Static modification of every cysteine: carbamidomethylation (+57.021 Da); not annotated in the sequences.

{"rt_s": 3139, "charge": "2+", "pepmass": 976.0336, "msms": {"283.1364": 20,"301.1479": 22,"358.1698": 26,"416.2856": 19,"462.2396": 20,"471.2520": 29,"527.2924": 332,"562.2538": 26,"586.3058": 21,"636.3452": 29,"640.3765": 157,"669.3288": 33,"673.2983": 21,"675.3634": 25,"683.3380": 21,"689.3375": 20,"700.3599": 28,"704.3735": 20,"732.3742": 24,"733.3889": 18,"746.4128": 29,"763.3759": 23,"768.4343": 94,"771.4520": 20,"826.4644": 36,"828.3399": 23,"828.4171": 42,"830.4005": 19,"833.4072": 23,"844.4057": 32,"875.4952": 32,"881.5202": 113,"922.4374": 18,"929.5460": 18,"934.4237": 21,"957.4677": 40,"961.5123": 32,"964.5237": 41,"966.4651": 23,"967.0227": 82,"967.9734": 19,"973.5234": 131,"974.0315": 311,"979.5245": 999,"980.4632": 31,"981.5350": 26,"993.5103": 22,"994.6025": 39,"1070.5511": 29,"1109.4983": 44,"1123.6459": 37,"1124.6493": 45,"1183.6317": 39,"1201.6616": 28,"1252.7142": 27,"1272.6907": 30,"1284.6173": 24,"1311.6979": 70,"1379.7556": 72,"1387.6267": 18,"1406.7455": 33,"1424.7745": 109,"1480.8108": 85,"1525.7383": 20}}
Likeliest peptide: NSVGLTQQEILQLPTGPR, 99%
Calculated monoisotopic mass: 1950.0534 Da | Share of listed intensity explained: 40% | Bonds covered: 12 of 17
Marked peaks: 527.2924 -> y5, 640.3765 -> y6, 768.4343 -> y7, 881.5202 -> y8, 994.6025 -> y9, 1123.6459 -> y10, 1379.7556 -> y12, 1480.8108 -> y13, 875.4952 -> y16^2, 301.1479 -> b3, 358.1698 -> b4, 471.2520 -> b5, 700.3599 -> b7, 828.4171 -> b8, 957.4677 -> b9, 1070.5511 -> b10, 1183.6317 -> b11, 1311.6979 -> b12, 1424.7745 -> b13, 283.1364 -> b3-H2O, 683.3380 -> b7-NH3, 1406.7455 -> b13-H2O, 967.0227 -> precursor-H2O^2, 1124.6493 -> y10+i

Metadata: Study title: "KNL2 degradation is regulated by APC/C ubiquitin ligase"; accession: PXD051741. The sample was sourced from Arabidopsis thaliana. Sample details: extract: IgG bead affinity purification, in-gel tryptic digest. Enzyme: trypsin. These spectra were measured on maXis.